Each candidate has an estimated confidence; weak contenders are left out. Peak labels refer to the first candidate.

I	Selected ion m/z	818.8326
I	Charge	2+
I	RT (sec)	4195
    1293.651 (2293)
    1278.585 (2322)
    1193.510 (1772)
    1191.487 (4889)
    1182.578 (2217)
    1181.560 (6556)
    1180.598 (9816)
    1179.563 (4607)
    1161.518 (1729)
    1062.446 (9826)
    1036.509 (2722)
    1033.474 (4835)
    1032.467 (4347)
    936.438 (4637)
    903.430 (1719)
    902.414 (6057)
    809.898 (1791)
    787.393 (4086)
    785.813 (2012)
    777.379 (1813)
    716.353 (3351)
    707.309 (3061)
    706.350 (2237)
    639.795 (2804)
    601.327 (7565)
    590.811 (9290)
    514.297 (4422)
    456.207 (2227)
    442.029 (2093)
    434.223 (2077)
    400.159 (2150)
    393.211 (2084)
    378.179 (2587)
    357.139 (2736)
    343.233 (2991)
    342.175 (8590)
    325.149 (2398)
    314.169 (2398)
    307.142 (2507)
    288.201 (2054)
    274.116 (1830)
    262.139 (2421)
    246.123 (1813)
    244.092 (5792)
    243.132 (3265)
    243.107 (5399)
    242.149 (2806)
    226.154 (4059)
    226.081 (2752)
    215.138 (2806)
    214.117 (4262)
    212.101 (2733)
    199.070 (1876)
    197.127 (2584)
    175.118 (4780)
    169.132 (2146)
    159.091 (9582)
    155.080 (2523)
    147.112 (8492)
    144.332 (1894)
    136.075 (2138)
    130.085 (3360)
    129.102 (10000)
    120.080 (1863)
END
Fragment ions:
| m/z | ion |
|---|---|
| 159.091 | imm W |
| 175.118 | y1 |
| 288.201 | y2 |
| 514.297 | y4 |
| 601.327 | y5 |
| 716.353 | y6 |
| 787.393 | y7 |
| 902.414 | y8 |
| 1062.446 | y9 |
| 1191.487 | y10 |
Candidate: GDSWEC(cam)DADSPELR
How sure: confident, 99%
Alternative assignments: -
Modified residues: carbamidomethylation on C6
Formula: C66H97N19O28S
Precursor error: +2.2 ppm
Bonds covered: 9 of 13
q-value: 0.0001
From protein: WD repeat domain 4 (WDR4, A0A671Y2V3)
Location: 324-337
Organism: Sparus aurata
Neutral mass: 1635.651 Da
Residues the ladder does not order: G1-W4, P11-E12
Likely interfering peptide: VNQIGSVTESLQAC(cam)K [z=2] - y1 147.112, b2 214.117, y2 307.142, b3 342.175, y3 378.179, y6 706.350, y8 936.438, y11 1179.563

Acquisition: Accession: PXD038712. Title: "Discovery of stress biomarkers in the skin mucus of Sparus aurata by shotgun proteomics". Species sampled: Sparus aurata. Peptides were generated by digestion with trypsin. Data acquired on Q Exactive.